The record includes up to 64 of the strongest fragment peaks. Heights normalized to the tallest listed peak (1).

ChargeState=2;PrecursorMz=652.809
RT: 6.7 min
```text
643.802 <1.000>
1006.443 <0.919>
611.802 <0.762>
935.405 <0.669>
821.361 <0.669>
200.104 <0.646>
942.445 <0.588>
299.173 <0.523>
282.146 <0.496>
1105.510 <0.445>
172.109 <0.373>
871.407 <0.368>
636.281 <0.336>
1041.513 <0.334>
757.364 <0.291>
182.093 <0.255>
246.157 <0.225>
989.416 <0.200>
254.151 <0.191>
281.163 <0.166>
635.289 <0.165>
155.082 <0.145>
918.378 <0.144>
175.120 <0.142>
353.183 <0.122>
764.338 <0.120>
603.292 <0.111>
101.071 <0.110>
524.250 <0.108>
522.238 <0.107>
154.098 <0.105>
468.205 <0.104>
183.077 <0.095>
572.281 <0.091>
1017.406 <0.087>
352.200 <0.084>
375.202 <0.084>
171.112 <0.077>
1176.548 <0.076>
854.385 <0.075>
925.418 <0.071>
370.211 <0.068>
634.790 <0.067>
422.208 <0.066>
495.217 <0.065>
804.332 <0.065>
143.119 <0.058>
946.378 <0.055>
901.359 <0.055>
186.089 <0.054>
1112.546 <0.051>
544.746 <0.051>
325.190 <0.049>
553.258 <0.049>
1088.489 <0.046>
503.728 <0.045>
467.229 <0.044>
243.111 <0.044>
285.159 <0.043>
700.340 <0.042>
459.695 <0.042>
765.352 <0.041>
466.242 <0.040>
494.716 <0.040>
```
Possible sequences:
#1 QAVANGQNM[+15.9949]EAR (secure)
Mods: oxidation on M9; Chemical formula: C50H85N19O20S; Bonds covered: 11 of 11; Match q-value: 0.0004; Protein: Iron-containing alcohol dehydrogenase (GFC01_00315, A0A6N7IMC2); Order taken from the database: none
Peak identities:
y1: 175.120
y2: 246.157
y3: 375.202
y4: 522.238
y5: 636.281
y6: 764.338
y7: 821.361
y8: 935.405
y8²⁺: 468.205
y9: 1006.443
y9²⁺: 503.728
y10: 1105.510
y10²⁺: 553.258
y11: 1176.548
b2: 200.104
b3: 299.173
b4: 370.211
y5-CH4SO: 572.281
y6-CH4SO: 700.340
y7-CH4SO: 757.364
y7-NH3: 804.332
y8-CH4SO: 871.407
y8-NH3: 918.378
y8-NH3²⁺: 459.695
y9-CH4SO: 942.445
y9-NH3: 989.416
y9-H2O²⁺: 494.716
y10-CH4SO: 1041.513
y10-NH3: 1088.489
y10-NH3²⁺: 544.746
y11-CH4SO: 1112.546
b2-H2O: 182.093
b2-NH3: 183.077
b3-H2O: 281.163
b3-NH3: 282.146
b4-H2O: 352.200
b4-NH3: 353.183
b5-H2O: 466.242
b5-NH3: 467.229
b6-NH3: 524.250
a1: 101.071
a2: 172.109
parent-H2O²⁺: 643.802
int. AV-CO: 143.119
int. AV: 171.112
int. AN: 186.089
int. QN: 243.111
int. VAN: 285.159

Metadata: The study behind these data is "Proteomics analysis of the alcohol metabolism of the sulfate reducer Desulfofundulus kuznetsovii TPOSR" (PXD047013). Organism of origin: Desulfofundulus sp. TPOSR. Recorded for this sample: strain: TPOSR (DSM 110707); genome: GCF_011393055.1; material: cells; treatment: methanol (20 mM) as electron donor; time: mid-exponential phase. Digestion: trypsin. Tandem mass spectra were obtained on Orbitrap Exploris 480 by means of HCD fragmentation.